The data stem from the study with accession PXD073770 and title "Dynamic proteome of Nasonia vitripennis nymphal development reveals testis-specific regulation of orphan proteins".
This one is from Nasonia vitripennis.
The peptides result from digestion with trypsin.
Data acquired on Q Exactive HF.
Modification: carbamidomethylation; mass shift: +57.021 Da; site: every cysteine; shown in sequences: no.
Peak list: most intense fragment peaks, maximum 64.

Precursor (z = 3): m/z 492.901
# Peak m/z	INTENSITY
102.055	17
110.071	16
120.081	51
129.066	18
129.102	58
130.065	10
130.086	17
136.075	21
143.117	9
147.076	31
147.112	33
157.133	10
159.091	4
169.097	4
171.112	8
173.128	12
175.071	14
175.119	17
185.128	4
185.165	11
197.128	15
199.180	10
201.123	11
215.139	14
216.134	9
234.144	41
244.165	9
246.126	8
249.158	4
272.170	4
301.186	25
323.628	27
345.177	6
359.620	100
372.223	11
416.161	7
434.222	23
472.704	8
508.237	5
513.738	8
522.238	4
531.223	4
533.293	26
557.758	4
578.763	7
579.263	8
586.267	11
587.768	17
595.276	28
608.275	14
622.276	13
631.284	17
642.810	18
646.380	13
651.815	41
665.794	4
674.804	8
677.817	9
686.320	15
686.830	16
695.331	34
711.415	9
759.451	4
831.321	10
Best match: SSLYNDLLVAESK + a calcium ion in place of two protons (+37.947 Da) (site open)
Estimated confidence: 90%
Precursor neutral mass: 1475.681 Da
Marked peaks:
y1: 147.11
y2: 234.14
y4: 434.22
y5: 533.29
y6: 646.38
y7: 759.45
y9²⁺: 513.74
y10²⁺: 595.28
y11²⁺: 651.82
y12²⁺: 695.33
b2: 175.07
b7: 831.32
y1-H2O: 129.10
y1-NH3: 130.09
y2-H2O: 216.13
y3-H2O: 345.18
y10-H2O²⁺: 586.27
y11-H2O²⁺: 642.81
y12-H2O²⁺: 686.32
y12-NH3²⁺: 686.83
a2: 147.08
int VA-CO: 143.12
int VA: 171.11
int SL-CO: 173.13
int SL: 201.12
immonium E: 102.06
immonium Y: 136.08